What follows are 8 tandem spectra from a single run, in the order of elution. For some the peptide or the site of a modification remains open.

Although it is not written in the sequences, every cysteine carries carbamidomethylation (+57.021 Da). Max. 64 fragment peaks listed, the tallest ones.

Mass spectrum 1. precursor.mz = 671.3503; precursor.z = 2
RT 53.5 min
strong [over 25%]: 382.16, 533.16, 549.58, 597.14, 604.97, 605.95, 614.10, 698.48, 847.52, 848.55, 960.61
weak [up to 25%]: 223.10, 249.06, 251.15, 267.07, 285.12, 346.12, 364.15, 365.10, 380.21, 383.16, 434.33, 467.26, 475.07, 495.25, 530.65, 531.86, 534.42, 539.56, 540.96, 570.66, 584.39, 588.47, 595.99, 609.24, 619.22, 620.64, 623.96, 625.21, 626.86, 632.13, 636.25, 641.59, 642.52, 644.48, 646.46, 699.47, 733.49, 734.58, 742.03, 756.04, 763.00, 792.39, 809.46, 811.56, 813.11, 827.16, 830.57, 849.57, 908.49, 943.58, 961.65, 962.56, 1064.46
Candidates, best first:
1. DEHINSLVRKM, 0.99
Elemental formula: C56H96N18O18S
Explained intensity: 63%
Observed mass: 1340.686 Da
Ion assignments: y3 = 434.33, y5 = 646.46, y6 = 733.49, y7 = 847.52, y8 = 960.61, y9(2+) = 549.58, y10(2+) = 614.10, b3 = 382.16, b4 = 495.25, b5 = 609.24, b7 = 809.46, b8 = 908.49, b9 = 1064.46, b10(2+) = 597.14, y7-NH3 = 830.57, y8-NH3 = 943.58, y10-H2O(2+) = 604.97, b3-H2O = 364.15, b7-NH3 = 792.39, a4 = 467.26, b3 M+1 = 383.16, y6 M+1 = 734.58, y7 M+1 = 848.55, y8 M+1 = 961.65

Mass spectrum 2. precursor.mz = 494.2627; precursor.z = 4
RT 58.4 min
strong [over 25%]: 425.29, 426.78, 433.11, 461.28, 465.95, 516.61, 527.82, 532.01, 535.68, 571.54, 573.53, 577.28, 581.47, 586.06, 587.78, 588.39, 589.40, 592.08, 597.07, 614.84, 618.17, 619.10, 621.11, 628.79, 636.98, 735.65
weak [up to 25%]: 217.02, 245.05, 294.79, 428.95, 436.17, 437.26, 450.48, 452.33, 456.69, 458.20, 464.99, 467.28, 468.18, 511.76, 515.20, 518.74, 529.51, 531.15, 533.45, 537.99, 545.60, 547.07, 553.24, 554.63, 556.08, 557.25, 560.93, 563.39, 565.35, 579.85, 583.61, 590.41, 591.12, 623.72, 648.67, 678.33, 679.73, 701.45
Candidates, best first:
1. DEMKSSPKLQQIYHRL with an M+1 precursor, 0.99
Elemental formula: C86H141N25O26S
Explained intensity: 27%
Observed mass: 1973.022 Da (M+1 peak)
Ion assignments: y3 = 425.29, y4 = 588.39, y5 = 701.45, y8(2+) = 535.68, y10(2+) = 648.67, y12(2+) = 735.65, y14(3+) = 577.28, b2 = 245.05, b6 = 678.33, b8(2+) = 452.33, b11(2+) = 636.98, a2 = 217.02, y4 M+1 = 589.40

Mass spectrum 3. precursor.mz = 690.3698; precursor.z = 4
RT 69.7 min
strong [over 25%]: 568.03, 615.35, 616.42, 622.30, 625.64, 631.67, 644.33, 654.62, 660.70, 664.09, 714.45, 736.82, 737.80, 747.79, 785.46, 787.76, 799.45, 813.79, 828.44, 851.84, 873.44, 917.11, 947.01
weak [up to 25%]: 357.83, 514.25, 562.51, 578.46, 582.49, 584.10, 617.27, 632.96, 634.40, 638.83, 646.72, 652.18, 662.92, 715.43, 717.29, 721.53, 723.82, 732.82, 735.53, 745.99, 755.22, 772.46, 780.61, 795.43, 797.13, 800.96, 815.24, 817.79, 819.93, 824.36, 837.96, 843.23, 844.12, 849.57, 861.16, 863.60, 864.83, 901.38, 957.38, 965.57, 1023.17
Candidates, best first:
1. PNPNQAIKKENEPIQVENPTELVR with an M+1 precursor, 0.95
Elemental formula: C119H197N35O40
Explained intensity: 19%
Observed mass: 2757.450 Da (M+1 peak)
Ion assignments: y6 = 714.45, y7 = 828.44, y8 = 957.38, b6 = 622.30, b7 = 735.53, b8 = 863.60, b14(2+) = 787.76, b15(2+) = 851.84, b17(2+) = 965.57, b17(3+) = 644.33, y6 M+1 = 715.43

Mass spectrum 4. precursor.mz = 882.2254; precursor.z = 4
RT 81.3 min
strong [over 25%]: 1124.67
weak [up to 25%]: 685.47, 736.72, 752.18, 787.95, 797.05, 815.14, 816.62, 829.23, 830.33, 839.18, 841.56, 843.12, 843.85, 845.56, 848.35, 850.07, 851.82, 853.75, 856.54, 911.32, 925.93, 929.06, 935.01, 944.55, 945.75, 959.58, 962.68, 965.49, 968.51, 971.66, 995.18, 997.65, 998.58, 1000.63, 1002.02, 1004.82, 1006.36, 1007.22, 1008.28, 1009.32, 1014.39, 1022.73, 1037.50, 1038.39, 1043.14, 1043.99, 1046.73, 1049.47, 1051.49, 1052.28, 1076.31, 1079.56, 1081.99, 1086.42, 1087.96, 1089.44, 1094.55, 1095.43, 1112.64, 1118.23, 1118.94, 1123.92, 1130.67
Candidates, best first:
1. DKELEEIRNLEIWKAGEVVRSLRPEHNKH with an M+1 precursor, 0.75
2. something else, 0.25
Observed mass: 3524.872 Da (M+1 peak)
Ion assignments: y16(2+) = 929.06

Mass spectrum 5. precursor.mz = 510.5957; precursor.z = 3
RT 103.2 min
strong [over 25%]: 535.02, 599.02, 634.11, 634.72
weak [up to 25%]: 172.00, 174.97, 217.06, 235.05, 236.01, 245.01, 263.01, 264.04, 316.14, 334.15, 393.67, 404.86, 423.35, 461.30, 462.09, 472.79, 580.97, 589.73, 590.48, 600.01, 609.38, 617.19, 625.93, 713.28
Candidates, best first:
1. DFAQFLTEGFKAR, 0.99
Elemental formula: C71H104N18O20
Explained intensity: 74%
Observed mass: 1528.765 Da
Ion assignments: y7(2+) = 404.86, y8(2+) = 461.30, y9(2+) = 535.02, y10(2+) = 599.02, y11(2+) = 634.72, y11(3+) = 423.35, b2 = 263.01, b3 = 334.15, a2 = 235.05

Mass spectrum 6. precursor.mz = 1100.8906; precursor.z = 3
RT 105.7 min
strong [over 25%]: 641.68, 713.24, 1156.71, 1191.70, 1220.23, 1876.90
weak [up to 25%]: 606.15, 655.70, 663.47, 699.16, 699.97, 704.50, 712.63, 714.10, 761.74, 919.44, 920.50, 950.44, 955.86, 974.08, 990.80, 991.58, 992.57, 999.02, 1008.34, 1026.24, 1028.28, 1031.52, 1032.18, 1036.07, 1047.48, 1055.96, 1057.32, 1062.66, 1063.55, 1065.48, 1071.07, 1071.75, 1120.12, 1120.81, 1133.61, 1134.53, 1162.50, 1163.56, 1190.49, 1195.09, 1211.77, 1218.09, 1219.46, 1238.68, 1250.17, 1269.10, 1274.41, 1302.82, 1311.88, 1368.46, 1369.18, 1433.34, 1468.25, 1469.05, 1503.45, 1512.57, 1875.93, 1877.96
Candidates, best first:
1. DPN[Deamidated]RPILRLYSVPPNTFEEAAGPSLEASSTA, 0.40
2. DPNRPILRLYSVPPN[Deamidated]TFEEAAGPSLEASSTA, 0.30
3. DPNRPILRLYSVPPNTFEEAAGPSLEASSTA with an M+1 precursor, 0.15
The extra dalton could be deamidation or an isotope peak.
Observed mass: 3299.650 Da
Ion assignments (best match): y10 = 919.44, y13 = 1190.49, y19 = 1875.93, y30(3+) = 1062.66, b12(2+) = 713.24, b18(2+) = 1055.96, b19(2+) = 1120.81, b21(2+) = 1191.70, b22(2+) = 1220.23, b26(2+) = 1433.34, b27(2+) = 1469.05, b28(2+) = 1512.57, y24-H2O(2+) = 1238.68, b28-H2O(2+) = 1503.45, y19 M+1 = 1876.90

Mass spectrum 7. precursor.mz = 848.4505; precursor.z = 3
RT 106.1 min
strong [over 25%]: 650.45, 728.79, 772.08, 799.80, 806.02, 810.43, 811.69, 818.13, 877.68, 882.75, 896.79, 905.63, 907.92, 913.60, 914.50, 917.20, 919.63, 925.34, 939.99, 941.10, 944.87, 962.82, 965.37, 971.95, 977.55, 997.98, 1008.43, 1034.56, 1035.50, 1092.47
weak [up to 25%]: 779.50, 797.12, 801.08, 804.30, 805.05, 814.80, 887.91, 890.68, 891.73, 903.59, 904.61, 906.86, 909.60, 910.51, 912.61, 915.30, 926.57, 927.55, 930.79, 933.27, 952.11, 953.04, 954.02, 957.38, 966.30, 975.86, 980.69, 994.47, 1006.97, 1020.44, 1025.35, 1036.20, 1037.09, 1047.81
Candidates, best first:
1. DDELEIARIQGETFFKTVFRK with an M+1 precursor, 0.60
2. something else, 0.40
Observed mass: 2542.330 Da (M+1 peak)
Ion assignments: y5 = 650.45, b17(2+) = 997.98, y7 or b8-NH3 = 925.34

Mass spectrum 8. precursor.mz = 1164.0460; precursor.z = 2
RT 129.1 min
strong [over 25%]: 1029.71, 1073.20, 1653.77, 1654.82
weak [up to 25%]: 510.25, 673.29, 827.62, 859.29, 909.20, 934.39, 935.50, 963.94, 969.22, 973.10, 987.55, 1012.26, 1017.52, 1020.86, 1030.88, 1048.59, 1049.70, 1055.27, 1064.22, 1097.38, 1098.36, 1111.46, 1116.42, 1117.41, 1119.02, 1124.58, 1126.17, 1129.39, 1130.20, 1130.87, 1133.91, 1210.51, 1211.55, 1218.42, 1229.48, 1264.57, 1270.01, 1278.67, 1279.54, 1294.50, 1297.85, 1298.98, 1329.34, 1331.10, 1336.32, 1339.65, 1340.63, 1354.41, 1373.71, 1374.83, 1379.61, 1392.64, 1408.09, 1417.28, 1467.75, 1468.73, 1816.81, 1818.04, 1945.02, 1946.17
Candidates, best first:
1. DAALAEAYEYLEKGEYQLSY with an M+1 precursor, 0.99
Elemental formula: C106H152N22O37
Explained intensity: 59%
Observed mass: 2326.077 Da (M+1 peak)
Ion assignments: y4 = 510.25, y5 = 673.29, y7 = 859.29, y8 = 987.55, y9 = 1116.42, y10 = 1229.48, y11 = 1392.64, b9 = 934.39, b10 = 1097.38, b11 = 1210.51, b12 = 1339.65, b13 = 1467.75, b15 = 1653.77, b15(2+) = 827.62, b16 = 1816.81, b16(2+) = 909.20, b17 = 1945.02, b17(2+) = 973.10, b18(2+) = 1029.71, b19(2+) = 1073.20, y9 M+1 = 1117.41, b11 M+1 = 1211.55, b12 M+1 = 1340.63, b13 M+1 = 1468.73, b15 M+1 = 1654.82, b17 M+1 = 1946.17

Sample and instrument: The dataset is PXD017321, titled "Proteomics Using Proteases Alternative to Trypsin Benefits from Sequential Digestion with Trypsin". Taxon: Schizosaccharomyces pombe OY26. The sample: strain: oy26; material: whole cell lysate; extract: in-gel digest with AspN. Protein cleavage by Asp-N. Instrument and fragmentation method: LTQ Orbitrap Elite, CID. MS2 resolution: low (0.5 m/z tolerance).